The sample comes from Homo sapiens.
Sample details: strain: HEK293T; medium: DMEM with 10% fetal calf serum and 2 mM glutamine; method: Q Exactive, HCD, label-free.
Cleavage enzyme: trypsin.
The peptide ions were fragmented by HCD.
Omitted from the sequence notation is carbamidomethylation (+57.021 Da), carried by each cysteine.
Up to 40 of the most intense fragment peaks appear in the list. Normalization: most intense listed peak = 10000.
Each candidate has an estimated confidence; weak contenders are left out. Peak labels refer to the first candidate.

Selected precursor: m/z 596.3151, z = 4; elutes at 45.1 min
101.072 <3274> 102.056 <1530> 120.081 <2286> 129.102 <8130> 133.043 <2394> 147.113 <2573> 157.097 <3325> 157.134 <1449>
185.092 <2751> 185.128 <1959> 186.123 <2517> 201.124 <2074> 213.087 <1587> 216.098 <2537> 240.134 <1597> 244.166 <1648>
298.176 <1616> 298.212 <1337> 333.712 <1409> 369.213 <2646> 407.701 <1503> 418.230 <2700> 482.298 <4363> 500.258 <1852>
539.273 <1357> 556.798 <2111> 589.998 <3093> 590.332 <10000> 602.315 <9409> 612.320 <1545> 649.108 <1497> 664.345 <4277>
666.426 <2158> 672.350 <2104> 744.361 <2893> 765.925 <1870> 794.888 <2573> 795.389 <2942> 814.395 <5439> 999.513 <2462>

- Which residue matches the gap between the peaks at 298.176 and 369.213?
  Observed 71.037, residue mass 71.037, matched to alanine (A).

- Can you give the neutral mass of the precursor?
  Subtract 1.00728 from the m/z and multiply the result by 4: 2381.231 Da.

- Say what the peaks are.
  y_1 147.113; y_4 418.230; y_6 602.315; y_8 814.395; y_8^2 407.701; y_10 999.513; y_10^2 500.258; y_11^2 556.798; y_13^2 664.345; y_14^2 744.361; y_15^2 794.888; b_2 185.092; b_3 298.176; b_4 369.213; b_5 482.298; y_1-18 129.102; y_12-17^2 612.320; a_2 157.097; internal LA-28 157.134; internal LA 185.128; internal GK 186.123; internal PD 213.087; internal SQ 216.098; internal LAL 298.212; imm(Q) 101.072; imm(C(cam)) 133.043; y_15^2+i 795.389

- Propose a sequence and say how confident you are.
  SPLALLAQTCSQIGKPDPSPSSK
Match probability: 0.99

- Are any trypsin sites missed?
  The peptide contains none.

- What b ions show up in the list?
  b2, b3, b4 and b5.

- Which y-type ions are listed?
  y1, y4, y6, y8, y10, y11, y13, y14 and y15.